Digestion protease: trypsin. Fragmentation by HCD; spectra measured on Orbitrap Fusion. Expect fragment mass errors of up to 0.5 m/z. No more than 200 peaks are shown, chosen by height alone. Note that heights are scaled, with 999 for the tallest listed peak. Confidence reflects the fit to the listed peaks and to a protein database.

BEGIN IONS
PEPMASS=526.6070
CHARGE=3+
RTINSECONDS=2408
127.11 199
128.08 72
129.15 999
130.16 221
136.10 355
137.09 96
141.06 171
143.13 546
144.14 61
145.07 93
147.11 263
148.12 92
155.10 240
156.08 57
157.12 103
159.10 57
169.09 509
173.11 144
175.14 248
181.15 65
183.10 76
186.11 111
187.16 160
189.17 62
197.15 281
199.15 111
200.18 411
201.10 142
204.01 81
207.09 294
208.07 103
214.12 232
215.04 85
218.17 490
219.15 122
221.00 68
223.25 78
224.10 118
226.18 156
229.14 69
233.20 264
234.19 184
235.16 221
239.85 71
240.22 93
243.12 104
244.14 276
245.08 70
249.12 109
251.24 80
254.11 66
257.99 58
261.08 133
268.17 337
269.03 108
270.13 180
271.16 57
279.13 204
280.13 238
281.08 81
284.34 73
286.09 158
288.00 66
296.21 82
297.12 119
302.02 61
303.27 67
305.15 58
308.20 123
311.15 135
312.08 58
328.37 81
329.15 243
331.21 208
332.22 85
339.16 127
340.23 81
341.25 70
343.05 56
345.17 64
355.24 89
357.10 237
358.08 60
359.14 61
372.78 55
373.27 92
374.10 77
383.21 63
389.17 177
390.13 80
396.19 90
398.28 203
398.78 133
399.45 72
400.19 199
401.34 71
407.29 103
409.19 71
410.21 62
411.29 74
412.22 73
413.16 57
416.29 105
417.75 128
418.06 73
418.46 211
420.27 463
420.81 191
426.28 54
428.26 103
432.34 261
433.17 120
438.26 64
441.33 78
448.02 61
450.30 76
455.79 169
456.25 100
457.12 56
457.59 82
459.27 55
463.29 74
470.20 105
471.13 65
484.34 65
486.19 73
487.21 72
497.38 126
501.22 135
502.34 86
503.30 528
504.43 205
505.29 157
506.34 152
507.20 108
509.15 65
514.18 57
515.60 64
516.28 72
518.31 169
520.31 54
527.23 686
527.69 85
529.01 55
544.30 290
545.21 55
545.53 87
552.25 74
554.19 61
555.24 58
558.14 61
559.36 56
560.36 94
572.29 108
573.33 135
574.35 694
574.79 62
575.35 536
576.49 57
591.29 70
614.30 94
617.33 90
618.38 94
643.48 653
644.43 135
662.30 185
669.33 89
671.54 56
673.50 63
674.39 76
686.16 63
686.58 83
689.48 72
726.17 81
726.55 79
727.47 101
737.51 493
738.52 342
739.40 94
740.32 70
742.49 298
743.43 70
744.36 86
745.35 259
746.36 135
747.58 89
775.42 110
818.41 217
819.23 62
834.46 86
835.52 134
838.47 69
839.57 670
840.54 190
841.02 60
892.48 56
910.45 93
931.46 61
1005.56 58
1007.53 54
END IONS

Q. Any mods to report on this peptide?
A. The answer is no.

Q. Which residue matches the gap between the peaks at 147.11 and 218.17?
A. It works out to 71.06, which fits alanine (A) (residue mass 71.04).

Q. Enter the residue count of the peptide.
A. Number of residues: 16.

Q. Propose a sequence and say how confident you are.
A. {"AKEATADGPYAATLAK": 0.99}

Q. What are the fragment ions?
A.
- 129.15: y1-18
- 136.10: Imm-Y
- 147.11: y1
- 183.10: b2-17
- 200.18: b2
- 218.17: y2
- 311.15: b3-18
- 329.15: b3
- 331.21: y3
- 383.21: b4-17
- 400.19: b4
- 401.34: b4 13C
- 417.75: y8(2+)
- 432.34: y4
- 501.22: b5
- 503.30: y5
- 504.43: y5 13C
- 572.29: b6
- 574.35: y6
- 669.33: b7-18
- 737.51: y7
- 744.36: b8
- 834.46: y8